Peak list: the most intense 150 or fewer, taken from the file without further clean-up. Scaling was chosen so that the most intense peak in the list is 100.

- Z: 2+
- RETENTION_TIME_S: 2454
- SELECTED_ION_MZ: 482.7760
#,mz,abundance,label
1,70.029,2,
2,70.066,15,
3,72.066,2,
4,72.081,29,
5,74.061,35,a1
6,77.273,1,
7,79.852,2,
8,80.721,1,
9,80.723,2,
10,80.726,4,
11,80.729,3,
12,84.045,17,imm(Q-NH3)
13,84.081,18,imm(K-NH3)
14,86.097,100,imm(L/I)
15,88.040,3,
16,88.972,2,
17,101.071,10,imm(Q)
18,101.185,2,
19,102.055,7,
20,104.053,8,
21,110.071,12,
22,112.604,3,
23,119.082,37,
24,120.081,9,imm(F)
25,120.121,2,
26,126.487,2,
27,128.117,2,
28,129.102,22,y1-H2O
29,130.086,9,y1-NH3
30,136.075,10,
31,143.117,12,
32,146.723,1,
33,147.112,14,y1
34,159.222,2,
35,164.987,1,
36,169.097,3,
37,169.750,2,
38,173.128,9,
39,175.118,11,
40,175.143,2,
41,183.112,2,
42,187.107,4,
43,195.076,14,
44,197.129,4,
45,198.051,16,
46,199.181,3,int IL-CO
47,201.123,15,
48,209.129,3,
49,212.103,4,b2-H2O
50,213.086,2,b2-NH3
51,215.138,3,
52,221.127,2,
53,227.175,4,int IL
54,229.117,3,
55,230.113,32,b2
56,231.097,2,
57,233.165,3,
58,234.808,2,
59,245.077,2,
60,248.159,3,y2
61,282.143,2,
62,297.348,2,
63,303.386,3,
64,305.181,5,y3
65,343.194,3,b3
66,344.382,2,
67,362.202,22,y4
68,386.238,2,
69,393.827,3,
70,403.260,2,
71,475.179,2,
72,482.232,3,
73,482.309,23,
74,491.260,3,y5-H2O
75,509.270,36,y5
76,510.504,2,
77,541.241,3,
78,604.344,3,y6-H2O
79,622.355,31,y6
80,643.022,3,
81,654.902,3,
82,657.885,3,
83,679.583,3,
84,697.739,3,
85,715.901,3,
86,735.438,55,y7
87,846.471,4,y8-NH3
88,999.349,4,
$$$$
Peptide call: TQILFGGTK
Reliability: high, 99%
Mods: none | Elemental formula: C44H73N11O13 | Precursor error: -1.5 ppm | Bond coverage: 7 of 8 | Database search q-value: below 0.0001 | Protein's organism: Schistosoma mansoni | Order not shown by the fragments: T1-Q2

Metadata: Derived from Schistosoma mansoni. Reanalysis of shotgun proteomics data from dissected esophageal fragments of adult Schistosoma mansoni worms, aimed at characterising esophageal gland proteins (such as MEG proteins) as potential vaccine antigens. The original design compared esophageal fragments with the posterior male body as a reference proteome. Recorded for this sample: material: esophageal fragment of adult worm; time: adult, 45 days after mouse infection. Enzyme used for proteolysis: trypsin. Note that the instrument was Q Exactive HF.